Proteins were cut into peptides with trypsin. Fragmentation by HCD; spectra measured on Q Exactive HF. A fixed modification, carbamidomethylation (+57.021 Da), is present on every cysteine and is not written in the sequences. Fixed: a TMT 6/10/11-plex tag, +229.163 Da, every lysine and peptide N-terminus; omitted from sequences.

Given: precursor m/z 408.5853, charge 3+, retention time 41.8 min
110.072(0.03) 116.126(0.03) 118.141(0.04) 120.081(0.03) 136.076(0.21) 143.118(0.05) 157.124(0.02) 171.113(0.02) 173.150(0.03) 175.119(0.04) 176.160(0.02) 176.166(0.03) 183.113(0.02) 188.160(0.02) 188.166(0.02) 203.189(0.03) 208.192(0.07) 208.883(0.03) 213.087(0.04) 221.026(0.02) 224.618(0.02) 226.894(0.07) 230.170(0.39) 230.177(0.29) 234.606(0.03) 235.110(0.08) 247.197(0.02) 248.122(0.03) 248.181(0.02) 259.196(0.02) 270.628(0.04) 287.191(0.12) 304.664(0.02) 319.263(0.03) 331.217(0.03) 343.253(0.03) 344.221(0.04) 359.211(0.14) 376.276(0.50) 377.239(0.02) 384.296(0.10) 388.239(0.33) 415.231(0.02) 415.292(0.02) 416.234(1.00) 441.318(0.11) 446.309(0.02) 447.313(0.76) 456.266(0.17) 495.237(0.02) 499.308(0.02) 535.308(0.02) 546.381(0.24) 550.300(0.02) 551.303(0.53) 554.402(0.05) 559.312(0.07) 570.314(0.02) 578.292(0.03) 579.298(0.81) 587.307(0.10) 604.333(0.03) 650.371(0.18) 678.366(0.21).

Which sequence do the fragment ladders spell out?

The precursor at m/z 408.5853 with charge 3+ has a neutral mass of 1222.734 Da.

y ions read from the C-terminal end; the starting point is water plus a proton (19.018):
y1 376.276: +357.258 = K(+229.16)
y2 447.313: +71.037 = A
y3 546.381: +99.068 = V
The whole peptide (MH+) lies 677.36 above the last y ion, matching an unresolved gap

b-ion ladder, read starting at the N-terminus, from a single proton (1.007):
b1 287.191: +286.184 = G with the terminal +229.16
b2 416.234: +129.043 = E
b3 579.298: +163.064 = Y
b4 678.366: +99.068 = V
From the last b ion up to MH+ less water: 527.36 = an unresolved gap

The spectrum is assigned to GEYVVAK, calculated mass 1222.733 Da.

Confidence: 0.98
Fragment annotation:
mz,ion
416.234,b2
579.298,b3
447.313,y2
551.303,a3
376.276,y1
230.170,whole tag
388.239,a2
546.381,y3
136.076,immonium Y
678.366,b4
650.371,a4
287.191,b1
143.118,internal VA-CO
171.113,internal VA
259.196,a1